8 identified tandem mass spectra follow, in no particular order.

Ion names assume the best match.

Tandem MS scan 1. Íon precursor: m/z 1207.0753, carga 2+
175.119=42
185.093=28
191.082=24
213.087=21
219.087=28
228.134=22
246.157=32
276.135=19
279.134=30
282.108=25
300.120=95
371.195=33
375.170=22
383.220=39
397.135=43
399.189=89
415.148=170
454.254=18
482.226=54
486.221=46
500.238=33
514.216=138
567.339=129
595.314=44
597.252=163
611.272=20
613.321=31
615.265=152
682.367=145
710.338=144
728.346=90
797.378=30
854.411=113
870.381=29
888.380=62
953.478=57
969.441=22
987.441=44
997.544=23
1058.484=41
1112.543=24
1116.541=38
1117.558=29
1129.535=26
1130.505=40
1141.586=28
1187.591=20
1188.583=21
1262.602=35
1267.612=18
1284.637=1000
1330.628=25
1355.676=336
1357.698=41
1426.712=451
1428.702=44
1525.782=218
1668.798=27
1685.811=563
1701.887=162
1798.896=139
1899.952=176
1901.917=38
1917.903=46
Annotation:
| m/z | ion |
|---|---|
| 175.119 | y1+ |
| 185.093 | a2+ |
| 213.087 | b2+ |
| 246.157 | y2+ |
| 282.108 | b3-H2O+ |
| 300.120 | b3+ |
| 375.170 | TIC[Carbamidomethyl] internal |
| 383.220 | y3+ |
| 397.135 | b4-H2O+ |
| 399.189 | PSDV internal |
| 415.148 | b4+ |
| 454.254 | y4+ |
| 486.221 | a5+ |
| 500.238 | PSDVT internal |
| 514.216 | b5+ |
| 567.339 | y5+ |
| 597.252 | b6-H2O+ |
| 613.321 | PSDVTI internal |
| 615.265 | b6+ |
| 682.367 | y6+ |
| 710.338 | b7-H2O+ |
| 728.346 | b7+ |
| 854.411 | y8+ |
| 888.380 | b8+ |
| 953.478 | y9+ |
| 969.441 | b9-H2O+ |
| 987.441 | b9+ |
| 1058.484 | b10+ |
| 1116.541 | y10+ |
| 1187.591 | y11+ |
| 1267.612 | y12-NH3+ |
| 1284.637 | y12+ |
| 1355.676 | y13+ |
| 1426.712 | y14+ |
| 1525.782 | y15+ |
| 1668.798 | y16-NH3+ |
| 1685.811 | y16+ |
| 1798.896 | y17+ |
| 1899.952 | y18+ |
Peptide matches:
  DPSDVTIC[Carbamidomethyl]VAAPAYVGDDLAHAR (confidence 0.99)

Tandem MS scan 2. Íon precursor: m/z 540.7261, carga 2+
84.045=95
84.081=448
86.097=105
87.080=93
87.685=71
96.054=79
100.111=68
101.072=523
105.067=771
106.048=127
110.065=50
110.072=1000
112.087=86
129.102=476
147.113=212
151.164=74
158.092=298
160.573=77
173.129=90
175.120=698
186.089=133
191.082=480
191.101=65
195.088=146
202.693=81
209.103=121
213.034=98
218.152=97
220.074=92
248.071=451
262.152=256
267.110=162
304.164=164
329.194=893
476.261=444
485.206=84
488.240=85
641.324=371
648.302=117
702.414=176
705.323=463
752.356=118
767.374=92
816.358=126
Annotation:
| m/z | ion |
|---|---|
| 84.045 | imm Q-NH3 |
| 84.081 | imm K-NH3 |
| 101.072 | imm Q |
| 129.102 | y1-H2O+ |
| 147.113 | y1+ |
| 218.152 | y2+ |
| 220.074 | a2+ |
| 248.071 | b2+ |
| 641.324 | y7-CH4SO+ |
| 648.302 | y6+ |
| 705.323 | y7+ |
| 816.358 | y8-NH3+ |
Peptide matches:
  SC[Carbamidomethyl]QGPADM[Oxidation]AK (confidence 0.90)

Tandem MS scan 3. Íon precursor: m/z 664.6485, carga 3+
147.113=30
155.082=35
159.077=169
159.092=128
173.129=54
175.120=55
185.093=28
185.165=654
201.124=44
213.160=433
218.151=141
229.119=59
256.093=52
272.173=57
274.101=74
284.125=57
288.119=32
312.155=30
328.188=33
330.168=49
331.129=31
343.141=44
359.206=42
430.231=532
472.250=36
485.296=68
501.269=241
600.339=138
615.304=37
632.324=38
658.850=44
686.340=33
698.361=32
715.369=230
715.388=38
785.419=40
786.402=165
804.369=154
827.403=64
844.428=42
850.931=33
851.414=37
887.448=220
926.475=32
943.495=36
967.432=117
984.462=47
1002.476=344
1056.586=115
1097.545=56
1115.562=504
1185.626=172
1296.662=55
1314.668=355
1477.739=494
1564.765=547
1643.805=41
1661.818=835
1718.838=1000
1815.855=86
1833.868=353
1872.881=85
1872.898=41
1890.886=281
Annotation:
| m/z | ion |
|---|---|
| 155.082 | GP internal |
| 159.077 | b2+ |
| 175.120 | y1+ |
| 185.093 | PS internal |
| 185.165 | LV-CO internal |
| 201.124 | VE-CO internal |
| 213.160 | LV internal |
| 229.119 | VE internal |
| 256.093 | b3-H2O+ |
| 272.173 | y2+ |
| 274.101 | b3+ |
| 288.119 | TEG internal |
| 312.155 | VET-H2O internal |
| 330.168 | VET internal |
| 331.129 | b4+ |
| 472.250 | y8++ |
| 485.296 | y4+ |
| 698.361 | y6-NH3+ |
| 715.388 | y6+ |
| 827.403 | y7-NH3+ |
| 844.428 | y7+ |
| 851.414 | y15-NH3++ |
| 926.475 | y8-NH3+ |
| 943.495 | y8+ |
| 1056.586 | y9+ |
| 1185.626 | y10+ |
| 1296.662 | y11-H2O+ |
| 1314.668 | y11+ |
| 1477.739 | y12+ |
| 1564.765 | y13+ |
| 1643.805 | y14-H2O+ |
| 1661.818 | y14+ |
| 1718.838 | y15+ |
| 1815.855 | y16-H2O+ |
| 1833.868 | y16+ |
| 1872.881 | y17-H2O+ |
| 1890.886 | y17+ |
Peptide matches:
  TGDGPSYEELVETEGRPR (confidence 0.99)

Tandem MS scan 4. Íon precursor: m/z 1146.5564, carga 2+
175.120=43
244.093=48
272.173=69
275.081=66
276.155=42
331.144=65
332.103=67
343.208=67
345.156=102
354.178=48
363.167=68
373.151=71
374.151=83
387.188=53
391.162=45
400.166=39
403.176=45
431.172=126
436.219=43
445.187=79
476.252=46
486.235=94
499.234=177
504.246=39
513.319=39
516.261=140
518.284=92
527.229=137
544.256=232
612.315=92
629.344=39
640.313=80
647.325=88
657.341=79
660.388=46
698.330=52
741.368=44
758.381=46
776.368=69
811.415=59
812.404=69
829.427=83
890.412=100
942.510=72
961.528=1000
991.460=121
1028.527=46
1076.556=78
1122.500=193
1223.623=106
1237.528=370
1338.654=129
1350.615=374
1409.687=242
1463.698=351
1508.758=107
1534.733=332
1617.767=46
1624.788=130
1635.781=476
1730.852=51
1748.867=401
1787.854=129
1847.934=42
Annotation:
| m/z | ion |
|---|---|
| 244.093 | NE internal |
| 275.081 | C[Carbamidomethyl]N internal |
| 276.155 | y2+ |
| 331.144 | b3+ |
| 332.103 | GC[Carbamidomethyl]N internal |
| 374.151 | C[Carbamidomethyl]NV internal |
| 387.188 | y3-H2O+ |
| 431.172 | GC[Carbamidomethyl]NV internal |
| 445.187 | b4+ |
| 516.261 | a5+ |
| 518.284 | y4+ |
| 527.229 | b5-NH3+ |
| 544.256 | b5+ |
| 629.344 | a6+ |
| 640.313 | b6-NH3+ |
| 647.325 | y5+ |
| 657.341 | b6+ |
| 741.368 | b7-NH3+ |
| 758.381 | b7+ |
| 776.368 | y6+ |
| 811.415 | b8-H2O+ |
| 812.404 | b8-NH3+ |
| 829.427 | b8+ |
| 890.412 | y7+ |
| 942.510 | b9+ |
| 991.460 | y8+ |
| 1122.500 | y9+ |
| 1237.528 | y10+ |
| 1350.615 | y11+ |
| 1463.698 | y12+ |
| 1534.733 | y13+ |
| 1617.767 | y14-H2O+ |
| 1635.781 | y14+ |
| 1730.852 | y15-H2O+ |
| 1748.867 | y15+ |
| 1847.934 | y16+ |
Peptide matches:
  LGC[Carbamidomethyl]NVLTALIDMTNEELEEK (confidence 0.99)

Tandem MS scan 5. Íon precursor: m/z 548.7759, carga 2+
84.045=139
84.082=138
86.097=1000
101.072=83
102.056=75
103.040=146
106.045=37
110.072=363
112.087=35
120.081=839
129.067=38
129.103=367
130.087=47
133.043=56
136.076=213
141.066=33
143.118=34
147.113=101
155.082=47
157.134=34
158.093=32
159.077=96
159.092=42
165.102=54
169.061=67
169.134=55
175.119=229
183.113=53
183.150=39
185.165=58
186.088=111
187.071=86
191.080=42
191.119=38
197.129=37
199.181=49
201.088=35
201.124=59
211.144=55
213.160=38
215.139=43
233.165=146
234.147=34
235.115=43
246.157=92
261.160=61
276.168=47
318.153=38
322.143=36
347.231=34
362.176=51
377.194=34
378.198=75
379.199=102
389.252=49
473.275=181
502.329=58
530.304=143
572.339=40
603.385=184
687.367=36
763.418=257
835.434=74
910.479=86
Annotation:
| m/z | ion |
|---|---|
| 86.097 | imm L/I |
| 112.087 | imm R-NH3 |
| 120.081 | imm F |
| 133.043 | imm C(cam) |
| 158.093 | y1-NH3+ |
| 159.077 | a2+ |
| 169.061 | b2-H2O+ |
| 175.119 | y1+ |
| 187.071 | b2+ |
| 197.129 | TL-H2O internal |
| 215.139 | TL internal |
| 276.168 | y2+ |
| 389.252 | y3+ |
| 502.329 | y4+ |
| 603.385 | y5+ |
| 763.418 | y6+ |
| 910.479 | y7+ |
Peptide matches:
  DAFC[Carbamidomethyl]TLLTR (confidence 0.99)

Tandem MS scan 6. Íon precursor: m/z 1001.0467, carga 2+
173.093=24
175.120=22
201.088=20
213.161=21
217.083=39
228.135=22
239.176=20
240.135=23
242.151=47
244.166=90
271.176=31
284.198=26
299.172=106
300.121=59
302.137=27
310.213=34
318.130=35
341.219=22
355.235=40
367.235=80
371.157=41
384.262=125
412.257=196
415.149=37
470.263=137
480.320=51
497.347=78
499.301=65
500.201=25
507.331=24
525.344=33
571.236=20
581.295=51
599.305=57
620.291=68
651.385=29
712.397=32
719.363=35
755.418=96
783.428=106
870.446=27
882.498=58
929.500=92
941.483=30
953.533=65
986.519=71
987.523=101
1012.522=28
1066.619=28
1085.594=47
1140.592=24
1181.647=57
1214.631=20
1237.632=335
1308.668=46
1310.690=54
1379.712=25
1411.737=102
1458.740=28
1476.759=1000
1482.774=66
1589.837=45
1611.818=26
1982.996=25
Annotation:
| m/z | ion |
|---|---|
| 175.120 | y1+ |
| 228.135 | b3+ |
| 240.135 | PAA internal |
| 242.151 | LGA internal |
| 271.176 | a4+ |
| 299.172 | b4+ |
| 355.235 | LGAL internal |
| 384.262 | a5+ |
| 412.257 | b5+ |
| 497.347 | a6+ |
| 499.301 | y5+ |
| 507.331 | b6-H2O+ |
| 525.344 | b6+ |
| 755.418 | y8+ |
| 870.446 | y9+ |
| 941.483 | y10+ |
| 1012.522 | y11+ |
| 1237.632 | y13+ |
| 1308.668 | y14+ |
| 1379.712 | y15+ |
| 1458.740 | y16-H2O+ |
| 1476.759 | y16+ |
| 1589.837 | y17+ |
Peptide matches:
  GLGALIPAAPQAADNAAPAVGR (confidence 0.99)

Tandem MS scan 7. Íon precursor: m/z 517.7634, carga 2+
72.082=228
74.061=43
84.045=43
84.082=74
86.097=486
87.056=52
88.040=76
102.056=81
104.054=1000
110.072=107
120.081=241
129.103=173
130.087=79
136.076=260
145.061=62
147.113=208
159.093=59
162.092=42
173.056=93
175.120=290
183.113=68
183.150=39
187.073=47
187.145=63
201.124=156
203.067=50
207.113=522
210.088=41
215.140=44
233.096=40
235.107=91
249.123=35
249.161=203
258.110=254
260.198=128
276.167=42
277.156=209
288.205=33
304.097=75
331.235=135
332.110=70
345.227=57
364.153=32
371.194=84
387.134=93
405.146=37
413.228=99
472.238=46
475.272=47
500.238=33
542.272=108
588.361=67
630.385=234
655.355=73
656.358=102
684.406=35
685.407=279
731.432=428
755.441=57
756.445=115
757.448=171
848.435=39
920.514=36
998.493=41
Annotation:
| m/z | ion |
|---|---|
| 74.061 | imm T |
| 84.045 | imm E-H2O |
| 84.082 | imm K-NH3 |
| 86.097 | imm L/I |
| 88.040 | a1+ |
| 102.056 | imm E |
| 104.054 | imm M |
| 129.103 | y1-H2O+ |
| 130.087 | y1-NH3+ |
| 145.061 | a2+ |
| 147.113 | y1+ |
| 173.056 | b2+ |
| 258.110 | GEA internal |
| 260.198 | y2+ |
| 304.097 | b3+ |
| 331.235 | y3+ |
| 371.194 | LGEA internal |
| 387.134 | b4-H2O+ |
| 405.146 | b4+ |
| 630.385 | y6+ |
| 731.432 | y7+ |
Peptide matches:
  DGMTLGEALK (confidence 0.99)

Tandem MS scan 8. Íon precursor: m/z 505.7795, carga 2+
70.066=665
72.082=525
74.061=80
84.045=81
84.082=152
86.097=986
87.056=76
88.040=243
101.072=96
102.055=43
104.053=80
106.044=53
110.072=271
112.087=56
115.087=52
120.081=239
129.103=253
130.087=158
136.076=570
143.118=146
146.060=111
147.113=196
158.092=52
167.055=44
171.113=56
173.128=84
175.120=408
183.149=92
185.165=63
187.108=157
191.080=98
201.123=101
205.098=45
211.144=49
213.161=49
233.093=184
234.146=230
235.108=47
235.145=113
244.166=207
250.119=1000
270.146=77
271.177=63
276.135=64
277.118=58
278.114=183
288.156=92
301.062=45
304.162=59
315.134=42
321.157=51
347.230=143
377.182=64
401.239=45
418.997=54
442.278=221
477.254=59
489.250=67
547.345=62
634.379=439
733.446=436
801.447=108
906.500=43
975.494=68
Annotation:
| m/z | ion |
|---|---|
| 72.082 | imm V |
| 84.082 | imm K-NH3 |
| 86.097 | imm L/I |
| 87.056 | a1+ |
| 129.103 | y1-H2O+ |
| 130.087 | y1-NH3+ |
| 136.076 | imm Y |
| 147.113 | y1+ |
| 173.128 | SL-CO internal |
| 187.108 | VS internal |
| 201.123 | SL internal |
| 234.146 | y2+ |
| 250.119 | a2+ |
| 270.146 | SSL-H2O internal |
| 278.114 | b2+ |
| 288.156 | SSL internal |
| 347.230 | y3+ |
| 377.182 | b3+ |
| 401.239 | SSLL internal |
| 547.345 | y5+ |
| 634.379 | y6+ |
| 733.446 | y7+ |
Peptide matches:
  NYVSSLLSK (confidence 0.99)

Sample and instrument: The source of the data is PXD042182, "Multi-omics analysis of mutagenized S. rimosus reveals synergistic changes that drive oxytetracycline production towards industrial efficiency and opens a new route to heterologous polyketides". The biological source of the sample is Streptomyces rimosus subsp. rimosus. Protease: trypsin. Instrument = Q Exactive HF. Fragment peaks have been charge-reduced to 1+ wherever their charge could be determined.